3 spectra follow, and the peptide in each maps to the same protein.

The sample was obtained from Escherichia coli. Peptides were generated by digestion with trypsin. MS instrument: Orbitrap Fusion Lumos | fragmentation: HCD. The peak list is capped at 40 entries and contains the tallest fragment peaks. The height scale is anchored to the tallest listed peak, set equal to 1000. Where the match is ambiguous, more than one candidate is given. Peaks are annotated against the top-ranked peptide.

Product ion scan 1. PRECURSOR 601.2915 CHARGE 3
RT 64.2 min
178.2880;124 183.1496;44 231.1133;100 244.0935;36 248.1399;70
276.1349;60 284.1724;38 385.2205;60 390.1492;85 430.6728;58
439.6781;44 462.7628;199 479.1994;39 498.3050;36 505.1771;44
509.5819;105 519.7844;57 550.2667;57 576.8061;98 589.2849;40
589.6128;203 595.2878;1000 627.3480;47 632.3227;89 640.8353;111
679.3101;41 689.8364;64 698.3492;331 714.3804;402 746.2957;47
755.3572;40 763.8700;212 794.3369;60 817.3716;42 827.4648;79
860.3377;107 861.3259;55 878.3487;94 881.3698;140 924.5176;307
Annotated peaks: y(2) at 284.1724, y(3) at 385.2205, y(4) at 498.3050, y(5) at 627.3480, y(6) at 714.3804, y(7) at 827.4648, y(8) at 924.5176, y(8)²⁺ at 462.7628, y(9)²⁺ at 519.7844, y(10)²⁺ at 576.8061, y(11)²⁺ at 640.8353, y(12)²⁺ at 698.3492, y(13)²⁺ at 763.8700, y(13)³⁺ at 509.5819, b(2) at 276.1349, b(7) at 878.3487, y(11)-NH3²⁺ at 632.3227, y(12)-NH3²⁺ at 689.8364, y(13)-NH3²⁺ at 755.3572, b(3)-NH3 at 390.1492, b(4)-NH3 at 505.1771, b(6)-H2O at 746.2957, b(7)-H2O at 860.3377, b(7)-NH3 at 861.3259, a(2) at 248.1399, p-H2O³⁺ at 595.2878, int DQ at 244.0935
Match: QFMDQNNPLSEITHK
Certainty: confident
Runners-up: none in contention

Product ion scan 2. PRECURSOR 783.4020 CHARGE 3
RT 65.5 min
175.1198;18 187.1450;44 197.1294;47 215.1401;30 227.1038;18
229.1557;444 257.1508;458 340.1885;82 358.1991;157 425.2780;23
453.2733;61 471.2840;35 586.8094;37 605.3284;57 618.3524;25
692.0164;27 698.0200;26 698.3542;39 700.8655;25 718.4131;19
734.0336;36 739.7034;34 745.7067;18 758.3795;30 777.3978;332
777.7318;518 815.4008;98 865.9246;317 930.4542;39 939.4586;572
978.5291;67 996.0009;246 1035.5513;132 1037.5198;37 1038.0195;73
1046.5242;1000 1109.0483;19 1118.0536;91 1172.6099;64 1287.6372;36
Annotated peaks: y(1) at 175.1198, y(5) at 605.3284, y(6) at 718.4131, y(8) at 978.5291, y(9) at 1035.5513, y(10) at 1172.6099, y(10)²⁺ at 586.8094, y(11) at 1287.6372, y(12)²⁺ at 700.8655, y(13)²⁺ at 758.3795, y(14)²⁺ at 815.4008, y(15)²⁺ at 865.9246, y(16)²⁺ at 939.4586, y(17)²⁺ at 996.0009, y(18)²⁺ at 1046.5242, y(18)³⁺ at 698.0200, y(19)²⁺ at 1118.0536, y(19)³⁺ at 745.7067, b(2) at 257.1508, b(3) at 358.1991, b(4) at 471.2840, b(5) at 618.3524, y(18)-H2O²⁺ at 1037.5198, y(18)-NH3²⁺ at 1038.0195, y(19)-H2O²⁺ at 1109.0483, b(3)-H2O at 340.1885, b(4)-H2O at 453.2733, b(8)-H2O at 930.4542, a(2) at 229.1557, p-H2O³⁺ at 777.3978, p-NH3³⁺ at 777.7318, int TL-CO at 187.1450, int TL-H2O at 197.1294, int TL at 215.1401, y(18)³⁺ M+1 at 698.3542
Match: IE[Methyl]TLFTNDLDHGPYISETLR
Certainty: fairly confident
Runners-up: none in contention

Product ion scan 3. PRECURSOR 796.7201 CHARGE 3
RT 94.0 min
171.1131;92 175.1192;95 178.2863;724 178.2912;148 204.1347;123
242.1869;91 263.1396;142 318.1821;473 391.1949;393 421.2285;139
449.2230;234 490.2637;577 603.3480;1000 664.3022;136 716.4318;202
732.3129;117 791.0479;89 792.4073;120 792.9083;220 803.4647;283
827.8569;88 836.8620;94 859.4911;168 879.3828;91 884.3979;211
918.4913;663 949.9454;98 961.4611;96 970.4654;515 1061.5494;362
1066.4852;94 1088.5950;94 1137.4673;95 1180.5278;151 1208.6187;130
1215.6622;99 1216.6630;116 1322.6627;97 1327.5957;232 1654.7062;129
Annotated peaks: y(1) at 175.1192, y(3) at 391.1949, y(4) at 490.2637, y(5) at 603.3480, y(6) at 716.4318, y(7) at 803.4647, y(8) at 918.4913, y(9) at 1061.5494, y(10) at 1208.6187, y(11) at 1322.6627, y(16)²⁺ at 970.4654, b(2) at 171.1131, b(3) at 318.1821, b(4) at 449.2230, b(9) at 1066.4852, b(10) at 1180.5278, b(11) at 1327.5957, y(16)-H2O²⁺ at 961.4611, b(14)-H2O at 1654.7062, a(4) at 421.2285, p-NH3³⁺ at 791.0479, int PWNGYN at 732.3129
Match: VAFMPWNGYNFE[Methyl]DSILVSER
Certainty: fairly confident
Runners-up: none in contention

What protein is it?
DNA-directed RNA polymerase subunit beta (rpoB, P0A8V4).

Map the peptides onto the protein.
IETLFTNDLDHGPYISETLR (333-352), QFMDQNNPLSEITHK (513-527), VAFMPWNGYNFEDSILVSER (802-821).

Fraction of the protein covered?
Of the 1342 residues in the protein, the peptides cover 55, or 4%.